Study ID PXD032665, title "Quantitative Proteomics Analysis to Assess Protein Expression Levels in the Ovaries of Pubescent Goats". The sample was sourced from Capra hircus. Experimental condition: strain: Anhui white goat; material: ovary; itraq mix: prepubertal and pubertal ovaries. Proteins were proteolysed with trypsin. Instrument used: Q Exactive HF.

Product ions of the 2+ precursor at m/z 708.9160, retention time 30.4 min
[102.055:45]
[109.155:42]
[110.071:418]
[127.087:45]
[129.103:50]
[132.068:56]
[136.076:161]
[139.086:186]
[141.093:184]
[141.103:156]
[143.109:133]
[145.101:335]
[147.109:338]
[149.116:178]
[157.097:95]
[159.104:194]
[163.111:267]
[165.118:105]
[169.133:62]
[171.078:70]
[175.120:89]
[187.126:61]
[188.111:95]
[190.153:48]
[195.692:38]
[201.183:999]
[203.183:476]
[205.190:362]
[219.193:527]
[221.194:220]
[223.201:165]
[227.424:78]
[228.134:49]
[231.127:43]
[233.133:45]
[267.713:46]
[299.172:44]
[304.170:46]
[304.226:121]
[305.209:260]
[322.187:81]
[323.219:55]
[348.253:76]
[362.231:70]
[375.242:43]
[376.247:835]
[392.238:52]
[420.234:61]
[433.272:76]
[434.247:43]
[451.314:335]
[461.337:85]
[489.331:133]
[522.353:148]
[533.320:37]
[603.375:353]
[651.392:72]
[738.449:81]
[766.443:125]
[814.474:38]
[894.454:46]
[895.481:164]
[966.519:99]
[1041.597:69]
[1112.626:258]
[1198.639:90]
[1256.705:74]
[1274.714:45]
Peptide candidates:
#1 (+304.21)-ALNYEAK(+304.21) [firm]
Mods: an iTRAQ 8-plex tag on the N-terminus and an iTRAQ 8-plex tag on K7; Monoisotopic mass: 1415.8234 Da; Precursor mass error: -4.2 ppm; Explained intensity: 28%; Bond coverage: 6 of 6; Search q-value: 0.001; Stretches of unproven order: none
Matched peaks:
immonium E: 102.055
immonium Y: 136.076
tag ion: 305.209
a(1): 348.253
b(1): 376.247
y(1): 451.314
a(2): 461.337
b(2): 489.331
y(2): 522.353
b(3): 603.375
y(3): 651.392
b(4): 766.443
y(4): 814.474
b(5): 895.481
b(6): 966.519
y(6): 1041.597